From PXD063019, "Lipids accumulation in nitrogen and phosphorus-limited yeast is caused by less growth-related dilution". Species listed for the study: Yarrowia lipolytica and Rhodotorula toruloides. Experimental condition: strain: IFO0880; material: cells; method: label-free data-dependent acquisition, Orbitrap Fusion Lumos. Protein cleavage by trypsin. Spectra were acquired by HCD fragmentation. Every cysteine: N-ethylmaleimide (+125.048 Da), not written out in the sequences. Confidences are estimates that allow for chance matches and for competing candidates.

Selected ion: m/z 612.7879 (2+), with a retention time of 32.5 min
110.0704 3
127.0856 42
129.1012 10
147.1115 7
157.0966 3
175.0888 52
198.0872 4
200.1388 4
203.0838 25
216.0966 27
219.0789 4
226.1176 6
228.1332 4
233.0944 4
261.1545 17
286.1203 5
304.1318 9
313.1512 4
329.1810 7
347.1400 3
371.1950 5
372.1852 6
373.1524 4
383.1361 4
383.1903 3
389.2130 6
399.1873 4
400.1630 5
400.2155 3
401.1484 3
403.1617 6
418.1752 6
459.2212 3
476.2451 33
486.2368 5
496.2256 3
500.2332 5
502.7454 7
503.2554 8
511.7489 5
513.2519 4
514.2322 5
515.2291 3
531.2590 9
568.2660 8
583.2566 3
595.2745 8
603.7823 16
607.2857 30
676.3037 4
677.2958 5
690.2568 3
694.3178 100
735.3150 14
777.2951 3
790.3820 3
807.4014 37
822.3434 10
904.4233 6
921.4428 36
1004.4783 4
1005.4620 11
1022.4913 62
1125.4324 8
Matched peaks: 694.3178: y6, 1022.4913: y9, 175.0888: a2, 807.4014: y7, 921.4428: y8, 476.2451: y4, 607.2857: y5, 216.0966: TN internal, 203.0838: b2, 261.1545: y2, 603.7823: precursor-H2O²⁺, 1005.4620: y9-NH3, 129.1012: y1-H2O, 531.2590: b5, 304.1318: b3, 568.2660: y10-H2O²⁺, 329.1810: TNL internal, 147.1115: y1, 502.7454: y9-H2O²⁺, 418.1752: b4, 904.4233: y8-NH3, 372.1852: y3-NH3, 389.2130: y3, 514.2322: b5-NH3, 400.1630: b4-H2O, 511.7489: y9²⁺, 286.1203: b3-H2O, 677.2958: y6-NH3, 233.0944: MT internal, 219.0789: SM internal, 513.2519: b5-H2O, 1004.4783: y9-H2O, 198.0872: TN-H2O internal, 228.1332: NL internal, 676.3037: y6-H2O, 200.1388: NL-CO internal, 459.2212: y4-NH3, 790.3820: y7-NH3, 401.1484: b4-NH3, 347.1400: MTN internal
Top hit: AMTNLSMSQNK
Confidence in the match: confident, 99%
Molecular formula: C48H85N15O18S2
Precursor mass error: -2.1 ppm
Backbone bonds with an ion: 9 of 10